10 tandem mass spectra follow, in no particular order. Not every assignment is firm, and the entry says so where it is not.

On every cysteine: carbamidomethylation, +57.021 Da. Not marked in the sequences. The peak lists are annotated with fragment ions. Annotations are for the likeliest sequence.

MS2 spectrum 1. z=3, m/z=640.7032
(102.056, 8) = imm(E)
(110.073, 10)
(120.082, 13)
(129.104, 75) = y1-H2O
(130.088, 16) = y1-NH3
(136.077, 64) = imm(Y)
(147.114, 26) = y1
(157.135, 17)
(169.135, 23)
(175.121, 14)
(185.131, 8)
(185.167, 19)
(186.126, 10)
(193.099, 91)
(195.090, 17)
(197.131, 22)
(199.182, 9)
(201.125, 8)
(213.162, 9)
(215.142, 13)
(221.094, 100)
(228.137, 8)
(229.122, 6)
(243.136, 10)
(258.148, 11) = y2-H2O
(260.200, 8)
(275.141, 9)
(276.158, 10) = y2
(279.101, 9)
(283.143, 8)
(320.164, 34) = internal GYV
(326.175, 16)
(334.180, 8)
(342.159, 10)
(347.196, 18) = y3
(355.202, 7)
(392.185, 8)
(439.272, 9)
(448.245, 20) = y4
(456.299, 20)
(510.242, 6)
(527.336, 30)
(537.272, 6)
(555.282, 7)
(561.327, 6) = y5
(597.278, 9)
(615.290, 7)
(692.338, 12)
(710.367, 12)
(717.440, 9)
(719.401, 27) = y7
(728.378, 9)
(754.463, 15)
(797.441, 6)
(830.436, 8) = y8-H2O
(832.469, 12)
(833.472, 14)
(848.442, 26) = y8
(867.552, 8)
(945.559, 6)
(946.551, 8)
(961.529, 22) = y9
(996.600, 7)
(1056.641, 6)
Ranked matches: {"[+42.0106]-KEVLKGYVLEGTLTAEK": "99%"}
Modified residues: acetylation on the N-terminus
Precursor error: +13.6 ppm
Precursor neutral mass: 1919.088 Da

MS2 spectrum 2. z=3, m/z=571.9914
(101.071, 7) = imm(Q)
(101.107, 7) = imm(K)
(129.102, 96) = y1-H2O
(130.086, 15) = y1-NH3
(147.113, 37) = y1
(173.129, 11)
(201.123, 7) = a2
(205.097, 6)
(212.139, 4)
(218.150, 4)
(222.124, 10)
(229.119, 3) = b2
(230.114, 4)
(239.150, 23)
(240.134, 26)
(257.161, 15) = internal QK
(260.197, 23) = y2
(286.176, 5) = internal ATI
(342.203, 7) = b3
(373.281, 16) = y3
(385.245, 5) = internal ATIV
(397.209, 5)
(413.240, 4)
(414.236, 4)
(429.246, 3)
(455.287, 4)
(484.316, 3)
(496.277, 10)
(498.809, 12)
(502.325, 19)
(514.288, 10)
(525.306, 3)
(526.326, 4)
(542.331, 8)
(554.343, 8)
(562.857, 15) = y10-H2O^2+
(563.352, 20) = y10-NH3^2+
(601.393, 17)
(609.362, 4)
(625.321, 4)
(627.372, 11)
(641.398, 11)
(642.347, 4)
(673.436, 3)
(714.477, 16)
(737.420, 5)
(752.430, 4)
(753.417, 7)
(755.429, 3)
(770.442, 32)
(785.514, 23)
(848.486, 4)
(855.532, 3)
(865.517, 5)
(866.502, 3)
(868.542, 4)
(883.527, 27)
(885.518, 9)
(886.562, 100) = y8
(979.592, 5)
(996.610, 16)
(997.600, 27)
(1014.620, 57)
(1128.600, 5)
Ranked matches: {"IN[+0.9840]LDDQKEATIVLLK": "99%"}
Modified residues: deamidation on N2
Precursor error: -2.1 ppm
Precursor neutral mass: 1712.952 Da

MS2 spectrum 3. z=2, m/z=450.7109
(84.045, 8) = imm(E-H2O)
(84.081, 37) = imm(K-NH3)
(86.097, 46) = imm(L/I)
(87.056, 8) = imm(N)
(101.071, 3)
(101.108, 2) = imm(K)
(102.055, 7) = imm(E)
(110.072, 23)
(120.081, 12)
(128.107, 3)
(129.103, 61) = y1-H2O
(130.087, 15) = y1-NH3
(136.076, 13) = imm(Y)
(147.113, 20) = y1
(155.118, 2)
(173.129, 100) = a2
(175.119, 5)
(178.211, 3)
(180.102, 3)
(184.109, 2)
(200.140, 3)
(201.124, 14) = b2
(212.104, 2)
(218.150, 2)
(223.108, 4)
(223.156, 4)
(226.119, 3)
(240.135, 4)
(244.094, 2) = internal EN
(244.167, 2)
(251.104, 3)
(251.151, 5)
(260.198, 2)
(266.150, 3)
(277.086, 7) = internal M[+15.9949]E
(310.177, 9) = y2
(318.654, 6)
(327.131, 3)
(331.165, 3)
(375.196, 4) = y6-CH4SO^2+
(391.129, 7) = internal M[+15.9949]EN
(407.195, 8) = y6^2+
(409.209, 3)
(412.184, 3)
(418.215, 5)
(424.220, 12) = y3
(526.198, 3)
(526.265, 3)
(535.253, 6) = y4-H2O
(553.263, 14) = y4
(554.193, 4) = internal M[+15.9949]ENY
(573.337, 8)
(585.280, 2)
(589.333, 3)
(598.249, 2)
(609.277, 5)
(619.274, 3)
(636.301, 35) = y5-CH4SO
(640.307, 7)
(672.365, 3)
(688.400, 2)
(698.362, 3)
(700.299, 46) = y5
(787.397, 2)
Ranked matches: {"SLM[+15.9949]ENYK": "99%"}
Modified residues: oxidation on M3
Precursor error: +1.5 ppm
Precursor neutral mass: 899.407 Da

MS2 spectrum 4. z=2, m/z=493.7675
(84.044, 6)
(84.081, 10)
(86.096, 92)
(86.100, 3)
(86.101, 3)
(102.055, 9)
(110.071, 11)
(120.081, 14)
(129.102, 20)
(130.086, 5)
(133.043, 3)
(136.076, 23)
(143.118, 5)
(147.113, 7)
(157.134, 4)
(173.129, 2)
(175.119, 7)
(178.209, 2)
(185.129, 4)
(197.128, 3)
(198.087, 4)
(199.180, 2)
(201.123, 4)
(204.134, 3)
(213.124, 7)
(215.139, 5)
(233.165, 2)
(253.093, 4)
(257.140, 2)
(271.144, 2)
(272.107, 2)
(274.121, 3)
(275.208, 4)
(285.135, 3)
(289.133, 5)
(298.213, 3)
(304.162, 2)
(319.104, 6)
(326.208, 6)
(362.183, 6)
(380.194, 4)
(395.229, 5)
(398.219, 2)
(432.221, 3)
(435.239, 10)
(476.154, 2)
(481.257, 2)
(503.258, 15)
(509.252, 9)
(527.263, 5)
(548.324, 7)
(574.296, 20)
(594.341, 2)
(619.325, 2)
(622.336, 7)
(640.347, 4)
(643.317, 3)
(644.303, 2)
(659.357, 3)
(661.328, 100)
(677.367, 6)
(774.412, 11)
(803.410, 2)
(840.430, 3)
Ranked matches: no peptide assigned
Precursor neutral mass: 985.520 Da

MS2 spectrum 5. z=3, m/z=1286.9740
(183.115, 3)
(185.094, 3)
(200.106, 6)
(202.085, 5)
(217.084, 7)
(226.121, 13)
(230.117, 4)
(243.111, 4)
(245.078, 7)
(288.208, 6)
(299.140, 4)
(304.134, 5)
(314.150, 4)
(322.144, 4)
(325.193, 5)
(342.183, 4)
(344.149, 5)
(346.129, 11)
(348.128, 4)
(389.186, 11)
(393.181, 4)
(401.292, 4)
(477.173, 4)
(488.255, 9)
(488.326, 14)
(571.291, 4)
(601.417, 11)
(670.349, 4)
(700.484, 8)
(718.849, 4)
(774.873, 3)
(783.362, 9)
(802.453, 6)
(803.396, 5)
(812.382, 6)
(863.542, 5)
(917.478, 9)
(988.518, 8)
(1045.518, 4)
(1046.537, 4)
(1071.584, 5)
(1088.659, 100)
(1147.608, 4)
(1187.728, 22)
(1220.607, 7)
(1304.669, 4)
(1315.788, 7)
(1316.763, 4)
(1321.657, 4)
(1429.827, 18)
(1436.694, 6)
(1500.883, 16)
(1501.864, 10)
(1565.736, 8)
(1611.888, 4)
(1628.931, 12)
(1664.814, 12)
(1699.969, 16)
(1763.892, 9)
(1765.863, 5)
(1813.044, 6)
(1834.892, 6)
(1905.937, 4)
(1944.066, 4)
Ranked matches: unidentified
Precursor neutral mass: 3857.900 Da

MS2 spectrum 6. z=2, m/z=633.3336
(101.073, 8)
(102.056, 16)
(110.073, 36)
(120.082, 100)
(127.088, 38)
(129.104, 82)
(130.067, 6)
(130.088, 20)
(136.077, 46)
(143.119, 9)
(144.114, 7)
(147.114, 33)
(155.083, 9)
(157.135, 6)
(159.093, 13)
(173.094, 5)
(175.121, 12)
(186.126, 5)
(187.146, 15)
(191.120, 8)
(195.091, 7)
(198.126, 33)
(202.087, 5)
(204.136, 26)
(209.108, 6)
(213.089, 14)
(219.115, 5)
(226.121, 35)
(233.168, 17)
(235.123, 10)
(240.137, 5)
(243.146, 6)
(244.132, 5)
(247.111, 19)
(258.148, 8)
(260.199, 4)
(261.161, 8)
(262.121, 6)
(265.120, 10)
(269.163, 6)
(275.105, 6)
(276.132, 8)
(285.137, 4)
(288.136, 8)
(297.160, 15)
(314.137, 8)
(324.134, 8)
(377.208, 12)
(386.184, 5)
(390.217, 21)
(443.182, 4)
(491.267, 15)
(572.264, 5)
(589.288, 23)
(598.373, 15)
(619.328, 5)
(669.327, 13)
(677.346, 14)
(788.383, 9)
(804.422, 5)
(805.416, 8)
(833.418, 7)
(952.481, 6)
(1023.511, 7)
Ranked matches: unknown
Precursor neutral mass: 1264.653 Da

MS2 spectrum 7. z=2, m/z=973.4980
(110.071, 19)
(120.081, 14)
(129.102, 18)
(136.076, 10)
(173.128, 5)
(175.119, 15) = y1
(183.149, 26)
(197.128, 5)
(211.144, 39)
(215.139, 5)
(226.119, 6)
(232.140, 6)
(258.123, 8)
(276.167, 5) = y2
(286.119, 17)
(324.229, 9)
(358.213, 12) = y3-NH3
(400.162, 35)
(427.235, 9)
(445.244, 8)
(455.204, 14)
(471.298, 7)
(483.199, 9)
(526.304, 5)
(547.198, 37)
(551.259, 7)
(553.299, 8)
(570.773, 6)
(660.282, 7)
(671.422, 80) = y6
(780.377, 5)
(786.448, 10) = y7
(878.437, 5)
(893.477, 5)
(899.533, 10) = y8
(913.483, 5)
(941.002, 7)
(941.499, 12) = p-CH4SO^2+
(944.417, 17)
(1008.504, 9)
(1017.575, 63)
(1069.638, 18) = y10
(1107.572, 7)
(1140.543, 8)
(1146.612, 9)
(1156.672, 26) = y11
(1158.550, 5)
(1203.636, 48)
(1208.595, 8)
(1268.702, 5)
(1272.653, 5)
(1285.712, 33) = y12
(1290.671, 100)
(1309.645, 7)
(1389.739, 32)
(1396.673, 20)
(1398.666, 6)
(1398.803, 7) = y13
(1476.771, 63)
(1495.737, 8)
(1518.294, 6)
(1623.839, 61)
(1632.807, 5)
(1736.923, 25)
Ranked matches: {"WVN[+0.9840]M[+15.9949]IESGIIDPAKVTR": "50%", "W[+15.9949]VN[+0.9840]MIESGIIDPAKVTR": "30%", "WVNM[+15.9949]IESGIIDPAKVTR isolated at M+1": "10%"}
Precursor neutral mass: 1944.981 Da

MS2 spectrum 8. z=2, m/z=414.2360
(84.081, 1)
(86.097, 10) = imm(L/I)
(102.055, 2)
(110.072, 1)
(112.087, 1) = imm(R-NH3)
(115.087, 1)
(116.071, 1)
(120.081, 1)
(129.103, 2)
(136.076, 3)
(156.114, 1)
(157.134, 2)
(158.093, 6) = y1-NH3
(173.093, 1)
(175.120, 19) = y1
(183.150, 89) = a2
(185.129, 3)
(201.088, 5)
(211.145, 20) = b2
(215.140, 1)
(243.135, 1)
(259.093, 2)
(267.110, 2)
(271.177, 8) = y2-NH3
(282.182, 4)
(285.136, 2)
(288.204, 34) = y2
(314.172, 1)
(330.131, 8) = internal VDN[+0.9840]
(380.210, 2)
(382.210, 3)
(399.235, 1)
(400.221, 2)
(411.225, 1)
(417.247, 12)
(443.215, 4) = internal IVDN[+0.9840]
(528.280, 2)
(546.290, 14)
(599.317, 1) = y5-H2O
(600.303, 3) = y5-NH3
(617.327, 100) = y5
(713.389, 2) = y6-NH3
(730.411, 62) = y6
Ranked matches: {"PIVDN[+0.9840]IR": "98%"}
Modified residues: deamidation on N5
Precursor error: +3.1 ppm
Precursor neutral mass: 826.457 Da

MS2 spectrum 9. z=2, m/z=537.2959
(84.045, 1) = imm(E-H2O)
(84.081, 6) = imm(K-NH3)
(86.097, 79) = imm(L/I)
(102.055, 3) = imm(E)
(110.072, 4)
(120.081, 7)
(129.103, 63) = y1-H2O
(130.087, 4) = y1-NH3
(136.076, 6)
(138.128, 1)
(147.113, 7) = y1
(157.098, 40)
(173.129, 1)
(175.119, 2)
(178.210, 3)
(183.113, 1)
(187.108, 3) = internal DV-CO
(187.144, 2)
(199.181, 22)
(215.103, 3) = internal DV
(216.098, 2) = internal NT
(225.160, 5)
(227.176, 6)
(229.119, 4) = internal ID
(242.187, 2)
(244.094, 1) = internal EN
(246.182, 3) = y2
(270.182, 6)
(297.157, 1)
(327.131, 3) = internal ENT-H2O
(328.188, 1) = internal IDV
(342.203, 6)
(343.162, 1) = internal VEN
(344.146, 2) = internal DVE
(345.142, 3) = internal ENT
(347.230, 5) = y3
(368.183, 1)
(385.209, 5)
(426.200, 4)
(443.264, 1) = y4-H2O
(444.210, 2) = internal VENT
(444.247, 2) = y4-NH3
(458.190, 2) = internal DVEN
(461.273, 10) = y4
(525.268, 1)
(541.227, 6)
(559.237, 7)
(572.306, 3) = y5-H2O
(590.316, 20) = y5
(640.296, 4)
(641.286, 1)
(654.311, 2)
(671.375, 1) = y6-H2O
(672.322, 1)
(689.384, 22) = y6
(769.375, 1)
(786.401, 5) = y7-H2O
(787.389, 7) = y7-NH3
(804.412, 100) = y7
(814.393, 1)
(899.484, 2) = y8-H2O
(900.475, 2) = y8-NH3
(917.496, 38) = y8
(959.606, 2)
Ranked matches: {"[+42.0106]-LIDVENTVK isolated at M+1": "90%"}
Modified residues: acetylation on the N-terminus
Precursor neutral mass: 1072.577 Da (M+1 peak)

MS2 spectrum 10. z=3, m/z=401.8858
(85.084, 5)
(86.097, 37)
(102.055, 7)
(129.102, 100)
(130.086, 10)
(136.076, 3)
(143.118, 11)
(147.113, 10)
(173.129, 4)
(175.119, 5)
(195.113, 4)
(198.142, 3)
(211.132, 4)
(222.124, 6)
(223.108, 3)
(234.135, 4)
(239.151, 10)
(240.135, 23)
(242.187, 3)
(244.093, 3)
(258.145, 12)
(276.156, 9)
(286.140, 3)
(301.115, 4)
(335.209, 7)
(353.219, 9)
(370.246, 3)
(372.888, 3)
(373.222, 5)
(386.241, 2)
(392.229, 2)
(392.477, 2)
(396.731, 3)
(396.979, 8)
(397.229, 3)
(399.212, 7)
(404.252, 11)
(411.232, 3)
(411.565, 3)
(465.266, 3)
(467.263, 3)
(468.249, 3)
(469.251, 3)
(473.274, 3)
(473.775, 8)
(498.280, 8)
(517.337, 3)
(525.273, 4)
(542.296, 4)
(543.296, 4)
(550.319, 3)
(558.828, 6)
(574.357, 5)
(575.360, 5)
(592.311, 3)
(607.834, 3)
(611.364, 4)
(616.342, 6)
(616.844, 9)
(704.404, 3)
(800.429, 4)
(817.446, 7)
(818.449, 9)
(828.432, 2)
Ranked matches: unassigned
Precursor neutral mass: 1202.636 Da

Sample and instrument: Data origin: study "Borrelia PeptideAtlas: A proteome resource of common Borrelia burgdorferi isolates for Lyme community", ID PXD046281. Derived from Borreliella burgdorferi.